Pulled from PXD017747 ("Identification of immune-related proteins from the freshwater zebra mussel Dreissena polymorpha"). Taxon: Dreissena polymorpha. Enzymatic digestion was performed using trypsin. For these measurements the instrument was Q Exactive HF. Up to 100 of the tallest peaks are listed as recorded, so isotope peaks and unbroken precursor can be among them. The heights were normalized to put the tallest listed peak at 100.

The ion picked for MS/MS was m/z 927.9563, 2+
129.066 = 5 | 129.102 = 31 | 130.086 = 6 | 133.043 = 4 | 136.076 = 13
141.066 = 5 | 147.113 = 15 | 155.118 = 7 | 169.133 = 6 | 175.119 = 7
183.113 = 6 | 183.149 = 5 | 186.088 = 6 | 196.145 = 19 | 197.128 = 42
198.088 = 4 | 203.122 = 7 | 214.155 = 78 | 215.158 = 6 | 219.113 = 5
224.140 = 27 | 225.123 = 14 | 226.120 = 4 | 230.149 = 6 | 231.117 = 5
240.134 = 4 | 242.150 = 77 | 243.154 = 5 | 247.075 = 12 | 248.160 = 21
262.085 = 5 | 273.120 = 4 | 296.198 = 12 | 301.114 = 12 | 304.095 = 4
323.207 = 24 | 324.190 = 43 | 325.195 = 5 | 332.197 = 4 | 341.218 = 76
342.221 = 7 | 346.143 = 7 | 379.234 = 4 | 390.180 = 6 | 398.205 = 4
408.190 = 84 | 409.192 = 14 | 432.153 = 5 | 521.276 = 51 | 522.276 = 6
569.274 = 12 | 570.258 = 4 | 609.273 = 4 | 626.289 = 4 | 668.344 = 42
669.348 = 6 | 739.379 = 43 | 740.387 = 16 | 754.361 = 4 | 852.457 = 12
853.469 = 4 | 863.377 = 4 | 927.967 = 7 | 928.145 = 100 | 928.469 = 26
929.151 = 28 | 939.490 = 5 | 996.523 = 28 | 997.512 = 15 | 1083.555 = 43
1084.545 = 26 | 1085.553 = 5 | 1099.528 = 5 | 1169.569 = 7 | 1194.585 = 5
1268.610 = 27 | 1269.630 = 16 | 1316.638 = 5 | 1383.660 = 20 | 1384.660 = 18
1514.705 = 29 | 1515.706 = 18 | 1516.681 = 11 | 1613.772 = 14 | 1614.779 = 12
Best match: QLVMDGQSGSIAFIC(+57.02)TK (prob. 99%)
Theoretical neutral mass: 1853.9016 Da | Precursor error: -1.9 ppm | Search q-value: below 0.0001 | From protein: Dynamin N-terminal domain-containing protein (DPMN_169964, A0A9D4DVC2) | Stretches of unproven order: Q1-L2, G6-Q7
Fragment ions:
* 147.113 = y1
* 248.160 = y2
* 408.190 = y3
* 521.276 = y4
* 668.344 = y5
* 739.379 = y6
* 852.457 = y7
* 939.490 = y8
* 996.523 = y9
* 1083.555 = y10
* 1268.610 = y12
* 1383.660 = y13
* 1514.705 = y14
* 1613.772 = y15
* 242.150 = b2
* 341.218 = b3
* 129.102 = y1-H2O
* 130.086 = y1-NH3
* 230.149 = y2-H2O
* 390.180 = y3-H2O
* 1194.585 = y11-NH3
* 224.140 = b2-H2O
* 225.123 = b2-NH3
* 323.207 = b3-H2O
* 324.190 = b3-NH3
* 569.274 = b5-H2O
* 570.258 = b5-NH3
* 626.289 = b6-H2O
* 754.361 = b7-H2O
* 1099.528 = b11-NH3
* 1169.569 = b12-H2O
* 1316.638 = b13-H2O
* 214.155 = a2
* 186.088 = internal GQ
* 203.122 = internal VM-CO
* 219.113 = internal AF
* 231.117 = internal VM
* 247.075 = internal MD
* 262.085 = internal C(+57.02)T
* 273.120 = internal GQS
* 301.114 = internal DGQ
* 304.095 = internal MDG
* 332.197 = internal IAF
* 346.143 = internal VMD
* 432.153 = internal MDGQ
* 133.043 = C(cam) immonium
* 215.158 = a2 13C
* 243.154 = b2 13C
* 325.195 = b3-NH3 13C
* 342.221 = b3 13C
* 409.192 = y3 13C
* 522.276 = y4 13C
* 669.348 = y5 13C
* 740.387 = y6 13C
* 1384.660 = y13 13C
* 1515.706 = y14 13C
* 1614.779 = y15 13C